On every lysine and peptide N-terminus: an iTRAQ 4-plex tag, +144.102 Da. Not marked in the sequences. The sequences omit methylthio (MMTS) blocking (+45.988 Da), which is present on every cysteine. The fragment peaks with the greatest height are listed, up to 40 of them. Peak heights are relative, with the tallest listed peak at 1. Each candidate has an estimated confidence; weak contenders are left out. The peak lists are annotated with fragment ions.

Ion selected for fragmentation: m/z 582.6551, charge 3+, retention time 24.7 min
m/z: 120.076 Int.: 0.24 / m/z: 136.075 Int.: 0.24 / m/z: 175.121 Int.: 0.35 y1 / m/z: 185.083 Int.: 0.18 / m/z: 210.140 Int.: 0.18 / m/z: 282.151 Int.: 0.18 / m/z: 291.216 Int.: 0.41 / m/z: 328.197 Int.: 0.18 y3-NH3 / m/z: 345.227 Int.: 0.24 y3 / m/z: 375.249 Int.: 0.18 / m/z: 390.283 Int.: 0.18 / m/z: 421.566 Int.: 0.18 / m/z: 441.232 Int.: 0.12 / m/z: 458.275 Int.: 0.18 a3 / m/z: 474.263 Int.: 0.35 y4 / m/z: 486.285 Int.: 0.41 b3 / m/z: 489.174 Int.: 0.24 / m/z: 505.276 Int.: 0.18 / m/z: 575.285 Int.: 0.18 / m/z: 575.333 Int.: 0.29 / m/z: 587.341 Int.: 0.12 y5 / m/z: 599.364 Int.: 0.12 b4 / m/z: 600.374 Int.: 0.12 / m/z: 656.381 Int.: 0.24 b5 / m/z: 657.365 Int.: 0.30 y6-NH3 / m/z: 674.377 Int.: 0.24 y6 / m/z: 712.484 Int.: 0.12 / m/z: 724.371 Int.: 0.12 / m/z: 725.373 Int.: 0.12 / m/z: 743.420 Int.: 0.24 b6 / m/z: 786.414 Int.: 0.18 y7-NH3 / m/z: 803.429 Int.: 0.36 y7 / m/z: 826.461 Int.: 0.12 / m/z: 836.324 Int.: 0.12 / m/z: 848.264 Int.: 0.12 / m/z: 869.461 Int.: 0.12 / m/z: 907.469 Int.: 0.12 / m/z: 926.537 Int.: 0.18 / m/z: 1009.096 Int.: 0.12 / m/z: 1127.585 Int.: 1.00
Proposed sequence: VNQIGSVTESIEAVR
Match confidence: very strong
PTMs: only the fixed ones
Precursor error: -0.4 ppm
Cleavages seen: 10 of 14
Protein: phosphopyruvate hydratase (COLO4_29824, A0A1R3HD25)
Residues: 354-368
Organism: Corchorus olitorius
Residues the ladder does not order: V1-Q3, V7-T8, A13-V14

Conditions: This sample is of Corchorus olitorius origin. ECM proteins extracted with CaCl2 buffer from seedlings, acetone washed, trypsin digested, iTRAQ 4-plex labelled, pooled, SCX fractionated into 8 fractions, nanoLC-MS/MS on TripleTOF 6600 in IDA mode. Sample conditions: run type: fraction series; material: seedling extracellular matrix; extract: CaCl2-extracted cell wall proteins; itraq mix: uninfected control (114), Macrophomina phaseolina infected 24 h (115), 48 h (116), 96 h (117); fraction: SCX fraction 4. The peptides come from proteins digested with trypsin. Data were collected on TripleTOF 6600.